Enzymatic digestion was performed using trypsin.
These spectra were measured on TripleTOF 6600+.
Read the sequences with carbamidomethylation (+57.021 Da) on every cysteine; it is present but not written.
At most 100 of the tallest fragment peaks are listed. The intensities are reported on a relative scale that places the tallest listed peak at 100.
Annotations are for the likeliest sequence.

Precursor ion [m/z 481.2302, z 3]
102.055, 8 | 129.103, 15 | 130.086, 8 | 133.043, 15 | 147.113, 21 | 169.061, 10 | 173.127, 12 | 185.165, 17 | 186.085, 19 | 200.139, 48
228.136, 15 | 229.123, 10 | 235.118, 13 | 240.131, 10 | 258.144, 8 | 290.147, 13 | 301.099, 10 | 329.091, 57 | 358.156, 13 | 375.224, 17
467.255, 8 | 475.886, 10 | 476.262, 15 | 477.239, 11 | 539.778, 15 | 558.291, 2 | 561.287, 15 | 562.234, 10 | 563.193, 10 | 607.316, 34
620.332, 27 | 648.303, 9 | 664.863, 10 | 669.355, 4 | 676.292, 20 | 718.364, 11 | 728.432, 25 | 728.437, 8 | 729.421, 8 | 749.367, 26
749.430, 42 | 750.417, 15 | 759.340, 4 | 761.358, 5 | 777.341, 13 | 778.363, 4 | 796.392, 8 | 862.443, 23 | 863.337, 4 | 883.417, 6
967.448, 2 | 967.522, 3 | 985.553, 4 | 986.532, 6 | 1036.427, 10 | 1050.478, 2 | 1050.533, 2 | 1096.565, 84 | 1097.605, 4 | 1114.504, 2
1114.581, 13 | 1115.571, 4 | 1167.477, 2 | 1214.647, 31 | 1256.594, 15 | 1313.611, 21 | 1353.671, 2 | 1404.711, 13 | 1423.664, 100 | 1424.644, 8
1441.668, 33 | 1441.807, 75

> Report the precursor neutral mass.
(m/z − 1.00728) × 3 = 1440.669 Da.

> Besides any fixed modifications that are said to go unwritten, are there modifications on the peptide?
The answer is no.

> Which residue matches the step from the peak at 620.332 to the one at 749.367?
The two peaks differ by 129.035; this matches glutamate (E), residue mass 129.043.

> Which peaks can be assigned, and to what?
| m/z | ion |
|---|---|
| 147.113 | y1 +K |
| 476.262 | y4 +SIE |
| 620.332 | y6 +GS |
| 749.367 | y7 +E |
| 862.443 | y8 +L |
| 1096.565 | y10 +PH |
| 1256.594 | y11 +C |
| 1313.611 | y12 +G |
| 186.085 | b2 +QG |
| 129.103 | y1-H2O |
| 130.086 | y1-NH3 |
| 258.144 | y2-H2O |
| 539.778 | y10-H2O 2+ |
| 648.303 | y12-H2O 2+ |
| 169.061 | b2-NH3 |
| 329.091 | b3-NH3 |
| 563.193 | b5-NH3 |
| 676.292 | b6-NH3 |
| 1036.427 | b10-NH3 |
| 1441.668 | prec |
| 102.055 | E immonium |
| 133.043 | C(cam) immonium |

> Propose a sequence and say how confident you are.
QGCPHLEGSSIEK [secure]

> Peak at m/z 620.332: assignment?
m/z 620.332 corresponds to y6, i.e. the last 6 residues (GSSIEK), charge 1+.

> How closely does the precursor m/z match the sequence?
Theoretical m/z = 481.2295, thus error = +1.4 ppm.